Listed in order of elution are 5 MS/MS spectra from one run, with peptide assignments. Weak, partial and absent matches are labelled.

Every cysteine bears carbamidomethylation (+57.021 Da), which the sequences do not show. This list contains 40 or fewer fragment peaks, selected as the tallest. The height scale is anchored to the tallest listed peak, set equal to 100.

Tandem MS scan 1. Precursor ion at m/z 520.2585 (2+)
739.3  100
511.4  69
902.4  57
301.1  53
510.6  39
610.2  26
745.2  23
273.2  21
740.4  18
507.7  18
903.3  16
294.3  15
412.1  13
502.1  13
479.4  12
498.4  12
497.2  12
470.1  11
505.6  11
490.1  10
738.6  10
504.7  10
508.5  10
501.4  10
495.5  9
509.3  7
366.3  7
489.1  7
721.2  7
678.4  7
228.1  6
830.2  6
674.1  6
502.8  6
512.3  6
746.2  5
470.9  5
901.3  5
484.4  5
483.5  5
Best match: HYEMLANR(+6)
Assignment confidence: near certain
Modifications: a heavy SILAC label on R8; Species: Mus musculus; Stretches of unproven order: N7-R8
Peak assignments: {"366.3": "y3+", "479.4": "y4+", "610.2": "y5+", "739.3": "y6+", "902.4": "y7+", "301.1": "b2+", "674.1": "b5+", "745.2": "b6+", "721.2": "y6-H2O+", "412.1": "b3-H2O+", "273.2": "a2+", "511.4": "p-H2O++", "740.4": "y6+ 13C", "746.2": "b6+ 13C", "903.3": "y7+ 13C"}

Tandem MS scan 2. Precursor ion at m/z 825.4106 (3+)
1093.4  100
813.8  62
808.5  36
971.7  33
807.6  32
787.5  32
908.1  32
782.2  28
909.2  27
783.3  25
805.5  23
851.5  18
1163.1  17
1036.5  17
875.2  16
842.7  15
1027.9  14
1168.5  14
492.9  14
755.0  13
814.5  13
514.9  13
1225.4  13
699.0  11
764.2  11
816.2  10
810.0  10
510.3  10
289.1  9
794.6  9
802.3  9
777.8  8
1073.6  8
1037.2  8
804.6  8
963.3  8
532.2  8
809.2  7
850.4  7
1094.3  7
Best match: CQNEQLQTAVTQQASQIQQHK(+6)
Assignment confidence: very likely
Modifications: a heavy SILAC label on K21; Species: Mus musculus; Stretches of unproven order: C1-Q2, Q7-Q12, Q13-S15, Q16-K21
Peak assignments: {"787.5": "y6+", "1073.6": "y9+", "851.5": "y15++", "908.1": "y16++", "971.7": "y17++", "1036.5": "y18++", "289.1": "b2+", "532.2": "b4+", "1093.4": "y19++ or b19++"}

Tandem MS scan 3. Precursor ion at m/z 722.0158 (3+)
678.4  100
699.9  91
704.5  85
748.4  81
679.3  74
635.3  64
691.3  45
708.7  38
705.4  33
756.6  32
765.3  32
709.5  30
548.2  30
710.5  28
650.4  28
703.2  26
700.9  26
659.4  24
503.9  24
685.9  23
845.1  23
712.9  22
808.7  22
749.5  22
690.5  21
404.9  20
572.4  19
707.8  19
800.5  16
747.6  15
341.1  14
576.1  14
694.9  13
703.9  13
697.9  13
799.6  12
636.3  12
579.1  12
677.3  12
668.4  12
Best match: CGNLNFTHDGNSVISPVGNR(+6)
Assignment confidence: very likely
Modifications: a heavy SILAC label on R20; Species: Mus musculus; Stretches of unproven order: C1-S12, P16-R20
Peak assignments: {"548.2": "y5+", "635.3": "y6+", "748.4": "y7+", "659.4": "b12++", "708.7": "b13++", "765.3": "b14++", "808.7": "b15++", "699.9": "b13-H2O++", "636.3": "y6+ 13C", "749.5": "y7+ 13C"}

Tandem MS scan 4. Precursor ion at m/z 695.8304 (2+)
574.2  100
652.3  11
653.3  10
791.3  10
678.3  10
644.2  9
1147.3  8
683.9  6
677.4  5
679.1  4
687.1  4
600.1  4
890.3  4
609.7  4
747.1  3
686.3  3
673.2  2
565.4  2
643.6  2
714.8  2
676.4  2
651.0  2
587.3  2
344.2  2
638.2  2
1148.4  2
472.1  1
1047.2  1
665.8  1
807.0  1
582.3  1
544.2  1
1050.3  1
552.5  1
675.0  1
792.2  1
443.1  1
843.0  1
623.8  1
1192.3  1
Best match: DGAPCVFGGSVYR(+6)
Assignment confidence: near certain
Modifications: a heavy SILAC label on R13; Species: Mus musculus; Stretches of unproven order: D1-G2, P4-C5, G8-R13
Peak assignments: {"644.2": "y6+", "791.3": "y7+", "890.3": "y8+", "1147.3": "y10+", "574.2": "y10++", "609.7": "y11++", "600.1": "b6+", "747.1": "b7+", "792.2": "y7+ 13C", "1148.4": "y10+ 13C"}

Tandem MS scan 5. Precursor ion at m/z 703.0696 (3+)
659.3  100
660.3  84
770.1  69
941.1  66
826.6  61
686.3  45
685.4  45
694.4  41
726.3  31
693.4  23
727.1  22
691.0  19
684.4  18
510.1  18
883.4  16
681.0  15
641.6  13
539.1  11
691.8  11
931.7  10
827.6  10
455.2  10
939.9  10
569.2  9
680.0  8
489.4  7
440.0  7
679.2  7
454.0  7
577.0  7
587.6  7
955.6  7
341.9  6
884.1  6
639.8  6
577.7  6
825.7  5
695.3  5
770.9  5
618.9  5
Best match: VQDILSGIEK(+6)PQVSNIQAR(+6)
Assignment confidence: likely
Peak assignments: {"694.4": "y6+", "510.1": "y9++", "577.0": "y10++", "641.6": "y11++", "726.3": "y13++", "770.1": "y14++", "883.4": "y16++", "569.2": "b5+", "955.6": "b9+", "931.7": "y17-H2O++", "826.6": "y15++ or b8+", "695.3": "y6+ 13C"}

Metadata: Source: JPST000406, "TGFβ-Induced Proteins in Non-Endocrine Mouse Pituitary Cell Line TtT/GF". The sample derives from Mus musculus. The sample: strain: TtT/GF; material: cultured cells; silac mix: vehicle (light) and TGFβ (heavy); fraction: fraction 13. Digest: trypsin. Data acquired on LTQ Orbitrap. Expect fragment mass errors of up to 0.5 m/z.